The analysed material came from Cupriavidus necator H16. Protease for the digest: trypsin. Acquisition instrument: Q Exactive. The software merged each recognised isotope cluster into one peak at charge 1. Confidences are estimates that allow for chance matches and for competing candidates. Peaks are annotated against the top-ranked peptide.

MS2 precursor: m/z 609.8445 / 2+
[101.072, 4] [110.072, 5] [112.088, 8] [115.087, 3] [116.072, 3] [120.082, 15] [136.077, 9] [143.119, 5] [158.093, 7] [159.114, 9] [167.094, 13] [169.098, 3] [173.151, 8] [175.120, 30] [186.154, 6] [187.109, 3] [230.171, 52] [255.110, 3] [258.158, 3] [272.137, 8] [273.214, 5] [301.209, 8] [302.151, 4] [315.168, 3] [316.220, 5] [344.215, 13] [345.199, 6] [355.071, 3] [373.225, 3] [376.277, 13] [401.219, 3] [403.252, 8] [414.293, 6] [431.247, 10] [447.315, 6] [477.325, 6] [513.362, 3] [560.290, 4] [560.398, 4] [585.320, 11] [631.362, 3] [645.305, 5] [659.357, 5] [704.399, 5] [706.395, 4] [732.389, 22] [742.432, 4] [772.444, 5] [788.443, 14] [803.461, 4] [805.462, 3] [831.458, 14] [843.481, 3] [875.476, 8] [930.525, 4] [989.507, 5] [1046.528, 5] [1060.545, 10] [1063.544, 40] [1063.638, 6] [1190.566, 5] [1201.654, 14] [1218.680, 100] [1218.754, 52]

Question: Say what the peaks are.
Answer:
175.12	y(1)+ +R
788.44	y(7)+
875.48	y(8)+ +S
344.22	b(1)+ +[TMT6plex]-N
431.25	b(2)+ +S
585.32	b(4)+ +PG
732.39	b(5)+ +F
831.46	b(6)+ +V
930.53	b(7)+ +V
158.09	y(1)-NH3+
272.14	y(2)-NH3+
316.22	a(1)+
403.25	a(2)+
704.40	a(5)+
803.46	a(6)+
1218.68	precursor+
302.15	int(PGF)
401.22	int(PGFV)
112.09	imm(R-NH3)
120.08	imm(F)
230.17	whole tag

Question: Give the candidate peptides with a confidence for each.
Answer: [TMT6plex]-NSPGFVVNR - 99%

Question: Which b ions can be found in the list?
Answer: b1, b2, b4, b5, b6 and b7.

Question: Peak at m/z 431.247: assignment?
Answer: The ion b(2)+ gives the peak at m/z 431.247; it corresponds to the first 2 residues (NS), charge 1+.

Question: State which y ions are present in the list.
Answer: y1, y7 and y8.